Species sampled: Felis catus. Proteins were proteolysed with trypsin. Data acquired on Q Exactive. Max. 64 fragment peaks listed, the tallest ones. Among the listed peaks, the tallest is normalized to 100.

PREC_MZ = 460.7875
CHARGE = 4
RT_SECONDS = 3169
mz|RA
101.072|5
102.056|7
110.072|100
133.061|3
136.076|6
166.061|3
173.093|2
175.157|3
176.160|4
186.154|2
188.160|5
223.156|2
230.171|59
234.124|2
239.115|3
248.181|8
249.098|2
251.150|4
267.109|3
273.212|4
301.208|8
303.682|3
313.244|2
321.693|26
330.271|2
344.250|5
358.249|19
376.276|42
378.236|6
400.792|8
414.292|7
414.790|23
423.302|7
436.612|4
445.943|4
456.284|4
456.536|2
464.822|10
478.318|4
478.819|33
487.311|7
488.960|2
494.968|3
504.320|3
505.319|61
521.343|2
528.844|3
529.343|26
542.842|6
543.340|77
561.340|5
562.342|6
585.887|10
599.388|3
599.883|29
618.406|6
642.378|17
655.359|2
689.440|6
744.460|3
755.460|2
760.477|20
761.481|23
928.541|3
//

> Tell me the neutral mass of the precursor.
The expression (m/z − 1.00728) × 4 evaluates to 1839.121 Da.

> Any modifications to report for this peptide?
Yep: a TMT 6/10/11-plex tag on the N-terminus, a TMT 6/10/11-plex tag on K2 and a TMT 6/10/11-plex tag on K9.

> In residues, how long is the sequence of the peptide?
It has 9 residues.

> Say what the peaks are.
Q immonium = 101.072, E immonium = 102.056, H immonium = 110.072, internal LH-CO = 223.156, intact tag = 230.171, internal HE-CO = 239.115, internal HE-H2O = 249.098, internal LH = 251.150, internal HE = 267.109, y3 2+ = 321.693, b2 2+ = 358.249, y1 = 376.276, y4 2+ = 378.236, b3 2+ = 414.790, b7 3+ = 445.943, parent-H2O 4+ = 456.284, parent-NH3 4+ = 456.536, b4 2+ = 478.819, y2-H2O = 487.311, b8 3+ = 488.960, y2 = 505.319, b5 2+ = 543.340, b6 2+ = 599.883, y3 = 642.378, y4 = 755.460

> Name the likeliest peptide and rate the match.
[+229.1629]-QK[+229.1629]LQELHEK[+229.1629]
Reliability: confident, 99%

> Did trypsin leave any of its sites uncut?
The chain stayed uncut after K2, which makes 1.